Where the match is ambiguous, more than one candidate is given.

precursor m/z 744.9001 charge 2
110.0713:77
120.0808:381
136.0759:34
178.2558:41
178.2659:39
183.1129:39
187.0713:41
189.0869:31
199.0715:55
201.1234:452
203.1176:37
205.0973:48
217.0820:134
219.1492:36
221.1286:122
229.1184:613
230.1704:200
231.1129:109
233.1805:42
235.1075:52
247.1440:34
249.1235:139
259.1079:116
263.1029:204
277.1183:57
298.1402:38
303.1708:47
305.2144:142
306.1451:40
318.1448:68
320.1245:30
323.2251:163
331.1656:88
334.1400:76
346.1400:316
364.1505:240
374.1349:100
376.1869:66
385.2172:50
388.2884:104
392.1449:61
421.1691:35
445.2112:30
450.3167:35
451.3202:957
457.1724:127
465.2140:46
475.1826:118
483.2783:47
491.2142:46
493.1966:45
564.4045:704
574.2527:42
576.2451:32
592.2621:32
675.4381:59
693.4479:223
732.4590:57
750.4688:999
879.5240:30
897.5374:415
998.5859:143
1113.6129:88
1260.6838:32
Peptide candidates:
- VEFDTFGELK(+304.21): 99%
Modified residues: a TMTpro tag on K10
Chemical formula: C63[13C]7H106N12[15N]2O21
Monoisotopic mass: 1487.7833 Da
Precursor mass error: +1.6 ppm
Share of listed intensity explained: 82%
Bond coverage: 8 of 9
Organism: Mus musculus
Order taken from the database: V1-E2
Peak identities:
ion	m/z
imm F	120.08
GE internal	187.07
DT-CO internal	189.09
DT-H2O internal	199.07
a2	201.12
FG internal	205.10
DT internal	217.08
TF-CO internal	221.13
b2	229.12
TF-H2O internal	231.11
FD-CO internal	235.11
TF internal	249.12
EF-H2O internal	259.11
FD internal	263.10
EF internal	277.12
tag ion	305.21
TFG internal	306.15
FGE internal	334.14
FDT-H2O internal	346.14
FDT internal	364.15
EFD-H2O internal	374.13
b3	376.19
EFD internal	392.14
DTFG internal	421.17
y1	451.32
b4	491.21
EFDT internal	493.20
y2	564.40
b5-H2O	574.25
b5	592.26
y3-H2O	675.44
y3	693.45
y4-H2O	732.46
y4	750.47
y5-H2O	879.52
y5	897.54
y6	998.59
y7	1113.61
y8	1260.68

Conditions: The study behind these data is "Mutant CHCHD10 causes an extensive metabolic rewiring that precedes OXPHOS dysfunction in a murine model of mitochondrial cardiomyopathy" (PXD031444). The specimen is from Mus musculus. Sample details: material: heart. Digestion of the proteins employed trypsin. Recorded with HCD fragmentation (instrument: Orbitrap Fusion Lumos).